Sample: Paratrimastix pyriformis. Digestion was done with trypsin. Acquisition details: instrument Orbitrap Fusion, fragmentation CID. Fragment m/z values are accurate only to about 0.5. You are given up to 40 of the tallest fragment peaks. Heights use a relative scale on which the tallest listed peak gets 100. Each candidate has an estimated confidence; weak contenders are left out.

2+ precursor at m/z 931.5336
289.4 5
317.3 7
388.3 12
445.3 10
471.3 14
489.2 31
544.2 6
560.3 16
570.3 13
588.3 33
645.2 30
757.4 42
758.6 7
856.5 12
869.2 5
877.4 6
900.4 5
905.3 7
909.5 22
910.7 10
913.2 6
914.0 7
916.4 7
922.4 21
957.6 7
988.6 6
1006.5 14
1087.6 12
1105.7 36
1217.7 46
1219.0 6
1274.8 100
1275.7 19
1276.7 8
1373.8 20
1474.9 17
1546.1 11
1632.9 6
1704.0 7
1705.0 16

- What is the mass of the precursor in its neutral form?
  The value is 1861.053 Da, the product of (m/z − 1.00728) and 2.

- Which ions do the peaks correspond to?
  757.4 [y7]; 856.5 [y8 +V]; 957.6 [y9 +T]; 1217.7 [y11 +PY]; 1274.8 [y12 +G]; 1373.8 [y13 +V]; 1474.9 [y14 +T]; 1546.1 [y15 +A]; 317.3 [b1 +(tmt)-S]; 388.3 [b2 +A]; 489.2 [b3 +T]; 588.3 [b4 +V]; 645.2 [b5 +G]; 905.3 [b7 +PY]; 1006.5 [b8 +T]; 1105.7 [b9 +V]; 471.3 [b3-H2O]; 570.3 [b4-H2O]; 988.6 [b8-H2O]; 1087.6 [b9-H2O]; 289.4 [a1]; 560.3 [a4]; 877.4 [a7]; 922.4 [p-H2O^2]; 758.6 [y7 13C]; 1275.7 [y12 13C]

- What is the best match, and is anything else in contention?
  (tmt)-SATVGPYTVPSTILAR
Certainty: near certain, 99%
Other contenders: none in contention

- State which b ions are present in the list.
  b1, b2, b3, b4, b5, b7, b8 and b9.

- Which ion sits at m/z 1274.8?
  m/z 1274.8 corresponds to y12, i.e. the last 12 residues (GPYTVPSTILAR), charge 1+.